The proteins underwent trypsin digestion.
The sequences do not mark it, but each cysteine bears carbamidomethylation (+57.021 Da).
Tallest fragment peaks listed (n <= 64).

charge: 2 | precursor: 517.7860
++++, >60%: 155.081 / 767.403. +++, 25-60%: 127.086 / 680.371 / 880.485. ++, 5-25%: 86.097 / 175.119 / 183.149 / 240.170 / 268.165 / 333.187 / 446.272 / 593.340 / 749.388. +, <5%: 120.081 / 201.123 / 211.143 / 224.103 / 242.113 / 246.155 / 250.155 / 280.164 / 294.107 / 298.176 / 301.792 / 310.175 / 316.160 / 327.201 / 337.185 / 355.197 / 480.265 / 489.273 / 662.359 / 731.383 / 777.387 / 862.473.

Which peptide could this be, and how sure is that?
GPLSSFLSAR
Estimated confidence: confident, 99%

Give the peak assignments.
175.119 is y1+; 246.155 is y2+; 333.187 is y3+; 446.272 is y4+; 593.340 is y5+; 680.371 is y6+; 767.403 is y7+; 880.485 is y8+; 489.273 is y9++; 155.081 is b2+; 268.165 is b3+; 355.197 is b4+; 316.160 is y3-NH3+; 662.359 is y6-H2O+; 749.388 is y7-H2O+; 862.473 is y8-H2O+; 480.265 is y9-H2O++; 250.155 is b3-H2O+; 337.185 is b4-H2O+; 127.086 is a2+; 240.170 is a3+; 327.201 is a4+; 183.149 is PL-CO internal; 201.123 is LS internal; 211.143 is PL internal; 280.164 is PLS-H2O internal; 298.176 is PLS internal; 86.097 is imm L/I; 120.081 is imm F

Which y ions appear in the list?
y1, y2, y3, y4, y5, y6, y7, y8 and y9.